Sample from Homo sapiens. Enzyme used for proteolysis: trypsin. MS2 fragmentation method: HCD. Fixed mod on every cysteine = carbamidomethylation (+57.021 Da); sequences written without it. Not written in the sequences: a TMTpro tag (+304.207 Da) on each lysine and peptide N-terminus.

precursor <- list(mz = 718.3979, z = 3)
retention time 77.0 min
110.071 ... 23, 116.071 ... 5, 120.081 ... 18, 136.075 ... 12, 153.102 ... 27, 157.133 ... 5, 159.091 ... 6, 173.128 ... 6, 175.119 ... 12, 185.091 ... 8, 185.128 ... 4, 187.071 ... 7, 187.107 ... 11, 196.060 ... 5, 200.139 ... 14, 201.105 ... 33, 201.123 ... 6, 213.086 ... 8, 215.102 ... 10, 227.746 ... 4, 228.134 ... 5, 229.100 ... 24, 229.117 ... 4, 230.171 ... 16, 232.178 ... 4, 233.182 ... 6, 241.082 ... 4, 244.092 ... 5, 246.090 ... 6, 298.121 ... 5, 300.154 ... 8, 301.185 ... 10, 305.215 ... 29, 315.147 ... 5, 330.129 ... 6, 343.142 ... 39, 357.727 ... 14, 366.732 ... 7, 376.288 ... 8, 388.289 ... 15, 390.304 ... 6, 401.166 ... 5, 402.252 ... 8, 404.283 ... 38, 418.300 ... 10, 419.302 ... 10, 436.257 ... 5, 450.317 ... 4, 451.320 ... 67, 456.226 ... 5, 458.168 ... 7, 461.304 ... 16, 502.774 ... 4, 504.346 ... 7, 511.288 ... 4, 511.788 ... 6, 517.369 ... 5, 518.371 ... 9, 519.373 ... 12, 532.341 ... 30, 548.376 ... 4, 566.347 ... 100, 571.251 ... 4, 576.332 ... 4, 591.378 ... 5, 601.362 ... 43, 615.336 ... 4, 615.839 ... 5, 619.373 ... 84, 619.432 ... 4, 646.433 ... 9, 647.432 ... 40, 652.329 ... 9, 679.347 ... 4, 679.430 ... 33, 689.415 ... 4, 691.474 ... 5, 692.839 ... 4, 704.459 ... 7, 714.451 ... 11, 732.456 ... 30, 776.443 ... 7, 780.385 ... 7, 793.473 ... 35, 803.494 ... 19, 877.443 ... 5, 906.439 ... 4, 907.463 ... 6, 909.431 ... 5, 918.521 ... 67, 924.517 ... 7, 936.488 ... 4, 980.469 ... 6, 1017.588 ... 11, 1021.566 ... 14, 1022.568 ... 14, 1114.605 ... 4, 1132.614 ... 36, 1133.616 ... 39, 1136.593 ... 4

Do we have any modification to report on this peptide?
No.

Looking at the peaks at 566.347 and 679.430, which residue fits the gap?
It works out to 113.083, which fits leucine or isoleucine (L/I) (residue mass 113.084).

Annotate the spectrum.
451.320 -> y1, 566.347 -> y2, 679.430 -> y3, 793.473 -> y4, 924.517 -> y5, 1021.566 -> y6, 511.288 -> y6²⁺, 1136.593 -> y7, 404.283 -> b1, 461.304 -> b2, 532.341 -> b3, 619.373 -> b4, 732.456 -> b5, 803.494 -> b6, 918.521 -> b7, 1017.588 -> b8, 1132.614 -> b9, 776.443 -> y4-NH3, 502.774 -> y6-NH3²⁺, 601.362 -> b4-H2O, 714.451 -> b5-H2O, 1114.605 -> b9-H2O, 376.288 -> a1, 504.346 -> a3, 591.378 -> a4, 704.459 -> a5, 157.133 -> internal LA-CO, 173.128 -> internal SL-CO, 185.091 -> internal DP-CO, 185.128 -> internal LA, 187.071 -> internal AD, 187.107 -> internal DV-CO, 200.139 -> internal NI-CO, 201.105 -> internal PM-CO, 201.123 -> internal SL, 213.086 -> internal DP, 215.102 -> internal DV, 228.134 -> internal NI, 229.100 -> internal PM, 229.117 -> internal ID, 246.090 -> internal MN, 300.154 -> internal LAD, 330.129 -> internal DVD, 343.142 -> internal PMN, 401.166 -> internal ADVD, 456.226 -> internal PMNI, 458.168 -> internal DPMN, 571.251 -> internal PMNID, 305.215 -> tag ion, 1022.568 -> y6 13C, 1133.616 -> b9 13C

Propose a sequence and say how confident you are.
1. VGASLADVDPMNIDK [confident]

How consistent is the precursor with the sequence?
Calculated m/z: 718.3971; error: +1.1 ppm.

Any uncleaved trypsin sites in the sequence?
Zero.

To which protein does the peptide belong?
ATPase family AAA domain-containing protein 2B (ATAD2B, Q9ULI0), residues 381 to 395.